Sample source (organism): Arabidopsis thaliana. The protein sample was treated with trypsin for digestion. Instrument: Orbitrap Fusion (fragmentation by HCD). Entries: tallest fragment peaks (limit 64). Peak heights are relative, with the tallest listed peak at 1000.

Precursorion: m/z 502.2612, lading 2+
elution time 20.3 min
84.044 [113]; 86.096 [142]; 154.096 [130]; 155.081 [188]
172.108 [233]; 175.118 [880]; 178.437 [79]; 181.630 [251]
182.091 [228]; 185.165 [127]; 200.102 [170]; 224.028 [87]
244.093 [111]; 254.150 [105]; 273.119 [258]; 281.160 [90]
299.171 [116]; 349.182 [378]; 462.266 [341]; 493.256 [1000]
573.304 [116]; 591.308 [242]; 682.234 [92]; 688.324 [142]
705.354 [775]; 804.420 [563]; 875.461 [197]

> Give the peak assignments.
- 175.118: y1
- 349.182: y3
- 462.266: y4
- 591.308: y5
- 705.354: y6
- 804.420: y7
- 875.461: y8
- 200.102: b2
- 299.171: b3
- 573.304: y5-H2O
- 688.324: y6-NH3
- 182.091: b2-H2O
- 281.160: b3-H2O
- 172.108: a2
- 493.256: p-H2O^2+
- 244.093: int NE
- 84.044: imm E-H2O
- 86.096: imm L/I

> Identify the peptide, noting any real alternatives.
QAVNEISSR, very strong

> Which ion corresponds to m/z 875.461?
Peak at m/z 875.461, assigned y8: the last 8 residues (AVNEISSR), charge 1+.

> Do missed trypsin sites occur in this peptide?
Missed cleavages: none.

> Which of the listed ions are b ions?
b2 and b3.